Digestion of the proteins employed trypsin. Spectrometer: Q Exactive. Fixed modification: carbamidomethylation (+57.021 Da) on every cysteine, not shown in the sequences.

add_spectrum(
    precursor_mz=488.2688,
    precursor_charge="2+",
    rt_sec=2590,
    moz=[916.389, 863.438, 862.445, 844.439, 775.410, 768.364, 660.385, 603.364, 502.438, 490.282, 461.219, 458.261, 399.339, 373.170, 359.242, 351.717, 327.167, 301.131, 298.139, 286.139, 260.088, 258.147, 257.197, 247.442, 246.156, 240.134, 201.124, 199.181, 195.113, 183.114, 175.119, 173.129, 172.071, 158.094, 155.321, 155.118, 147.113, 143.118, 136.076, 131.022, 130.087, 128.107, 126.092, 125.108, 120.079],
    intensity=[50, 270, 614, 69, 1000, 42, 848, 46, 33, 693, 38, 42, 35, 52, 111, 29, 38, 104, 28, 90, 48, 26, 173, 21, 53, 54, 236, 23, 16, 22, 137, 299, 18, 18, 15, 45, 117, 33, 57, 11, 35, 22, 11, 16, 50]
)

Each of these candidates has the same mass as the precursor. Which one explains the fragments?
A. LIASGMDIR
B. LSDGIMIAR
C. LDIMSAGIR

Answer: B
Matched b and y fragment ions: 2 for A, 10 for B and 2 for C.

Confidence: high
Assignments: 158.094 = y(1)-17, 173.129 = a(2), 175.119 = y(1), 183.114 = b(2)-18, 201.124 = b(2), 246.156 = y(2), 260.088 = int(SDG), 286.139 = int(DGI), 298.139 = b(3)-18, 359.242 = y(3), 373.170 = b(4), 490.282 = y(4), 603.364 = y(5), 660.385 = y(6), 775.410 = y(7), 844.439 = y(8)-18, 862.445 = y(8)